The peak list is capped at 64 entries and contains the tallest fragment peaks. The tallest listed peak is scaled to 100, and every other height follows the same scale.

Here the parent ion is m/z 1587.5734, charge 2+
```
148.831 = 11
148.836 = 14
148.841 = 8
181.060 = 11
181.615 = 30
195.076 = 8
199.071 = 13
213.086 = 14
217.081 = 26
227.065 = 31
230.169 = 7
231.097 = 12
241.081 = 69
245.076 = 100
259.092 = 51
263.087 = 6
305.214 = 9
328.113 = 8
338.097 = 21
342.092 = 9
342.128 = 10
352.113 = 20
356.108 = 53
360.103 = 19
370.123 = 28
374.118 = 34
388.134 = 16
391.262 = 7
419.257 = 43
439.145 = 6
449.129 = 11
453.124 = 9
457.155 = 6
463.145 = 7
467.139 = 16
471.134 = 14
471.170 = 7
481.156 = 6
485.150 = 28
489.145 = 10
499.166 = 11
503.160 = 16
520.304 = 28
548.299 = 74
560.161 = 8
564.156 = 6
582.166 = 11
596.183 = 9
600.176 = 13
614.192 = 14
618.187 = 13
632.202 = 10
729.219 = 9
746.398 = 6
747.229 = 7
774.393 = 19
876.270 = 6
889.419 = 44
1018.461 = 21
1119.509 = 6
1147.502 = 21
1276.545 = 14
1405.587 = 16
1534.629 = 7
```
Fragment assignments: 263.087 is y2; 419.257 is b1; 548.299 is b2; 774.393 is b4; 889.419 is b5; 1018.461 is b6; 1147.502 is b7; 1276.545 is b8; 1405.587 is b9; 1534.629 is b10; 245.076 is y2-H2O; 360.103 is y3-H2O; 489.145 is y4-H2O; 618.187 is y5-H2O; 747.229 is y6-H2O; 876.270 is y7-H2O; 391.262 is a1; 520.304 is a2; 746.398 is a4; 1119.509 is a7; 342.128 is int PED; 356.108 is int EDE-H2O; 370.123 is int EEE-H2O; 374.118 is int EDE; 388.134 is int EEE; 471.170 is int EPED; 503.160 is int EDEE; 305.214 is cleaved tag
Likeliest peptide: (tmtpro)-NEPEDEEEEEEEEDEDEEEEDED (90%)
Calculated monoisotopic mass: 3173.1296 Da; Precursor mass error: +0.8 ppm; Bonds covered: 10 of 22; Protein's organism: Homo sapiens; Measured neutral mass: 3173.132 Da

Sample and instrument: Material from Homo sapiens was analysed. Protease for the digest: trypsin. The mass spectrometer used was Orbitrap Eclipse, with HCD as the fragmentation method.